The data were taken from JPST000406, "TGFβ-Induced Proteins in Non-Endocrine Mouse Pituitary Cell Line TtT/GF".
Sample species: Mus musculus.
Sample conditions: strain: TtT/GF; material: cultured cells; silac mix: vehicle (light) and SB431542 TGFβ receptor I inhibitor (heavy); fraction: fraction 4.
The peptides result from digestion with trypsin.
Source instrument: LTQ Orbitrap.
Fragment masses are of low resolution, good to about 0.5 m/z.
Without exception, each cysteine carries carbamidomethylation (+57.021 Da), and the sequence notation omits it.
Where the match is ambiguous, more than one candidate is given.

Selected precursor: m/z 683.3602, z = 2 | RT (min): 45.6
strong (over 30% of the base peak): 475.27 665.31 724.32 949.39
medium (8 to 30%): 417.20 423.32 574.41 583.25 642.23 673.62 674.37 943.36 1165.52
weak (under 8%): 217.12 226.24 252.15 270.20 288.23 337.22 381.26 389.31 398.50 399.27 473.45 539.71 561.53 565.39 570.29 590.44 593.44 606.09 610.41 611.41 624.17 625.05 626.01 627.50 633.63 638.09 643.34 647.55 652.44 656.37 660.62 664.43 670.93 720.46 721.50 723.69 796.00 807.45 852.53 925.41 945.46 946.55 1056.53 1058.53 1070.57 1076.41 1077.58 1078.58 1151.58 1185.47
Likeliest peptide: VTSEPQPGFLER[+6.0201]
ID confidence: 0.99
Elemental formula: C54[13C]6H94N16O20 | Calculated mass: 1364.7032 Da | Precursor mass error: +2.0 ppm | Cleavages seen: 9 of 11 | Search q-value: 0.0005 | Source protein: Transmembrane protein 43 (Tmem43, Q9DBS1) | Residues: 17-28 | Protein's organism: Mus musculus | Observed mass: 1364.706 Da | Order taken from the database: V1-T2, P7-G8
Fragment ions:
423.32	y3
570.29	y4
724.32	y6
852.53	y7
949.39	y8
475.27	y8(2+)
1078.58	y9
1165.52	y10
583.25	y10(2+)
288.23	b3
417.20	b4
642.23	b6
943.36	b9
1056.53	b10
1185.47	b11
574.41	y10-18(2+)
270.20	b3-18
624.17	b6-18
925.41	b9-18
625.05	b6-18 M+1
643.34	b6 M+1